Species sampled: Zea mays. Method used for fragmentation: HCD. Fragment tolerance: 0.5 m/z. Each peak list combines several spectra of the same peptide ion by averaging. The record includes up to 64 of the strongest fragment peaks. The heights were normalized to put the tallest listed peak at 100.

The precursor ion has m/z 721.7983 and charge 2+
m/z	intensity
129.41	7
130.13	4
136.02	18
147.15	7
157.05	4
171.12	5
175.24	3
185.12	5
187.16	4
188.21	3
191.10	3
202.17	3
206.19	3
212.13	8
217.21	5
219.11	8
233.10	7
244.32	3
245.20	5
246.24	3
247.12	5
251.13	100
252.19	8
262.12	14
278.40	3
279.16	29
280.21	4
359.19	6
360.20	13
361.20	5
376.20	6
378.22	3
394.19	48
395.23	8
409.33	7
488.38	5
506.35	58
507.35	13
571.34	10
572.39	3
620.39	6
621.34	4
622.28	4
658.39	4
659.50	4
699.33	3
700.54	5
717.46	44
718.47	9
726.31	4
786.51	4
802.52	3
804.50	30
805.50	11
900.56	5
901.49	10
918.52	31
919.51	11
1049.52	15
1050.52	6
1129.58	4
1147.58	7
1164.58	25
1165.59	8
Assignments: 130.13 y1-NH3, 136.02 imm. Y, 147.15 y1, 245.20 y2-NH3, 251.13 a2, 262.12 y2, 279.16 b2, 376.20 b3-H2O, 394.19 b3, 395.23 b3 iso1, 409.33 y3, 488.38 y4-H2O, 506.35 y4, 507.35 y4 iso1, 620.39 y5, 699.33 y6-H2O, 717.46 y6, 718.47 y6 iso1, 726.31 b6, 786.51 y7-H2O, 804.50 y7, 805.50 y7 iso1, 900.56 y8-H2O, 901.49 y8-NH3, 918.52 y8, 919.51 y8 iso1, 1049.52 y9, 1050.52 y9 iso1, 1147.58 y10-NH3, 1164.58 y10, 1165.59 y10 iso1
Peptide candidates:
* DYDMNSPNPFDK - 99%
Modified residues: none | Calculated mass: 1441.5820 Da | Explained intensity: 77% | Residues whose order the peaks leave open: D1-Y2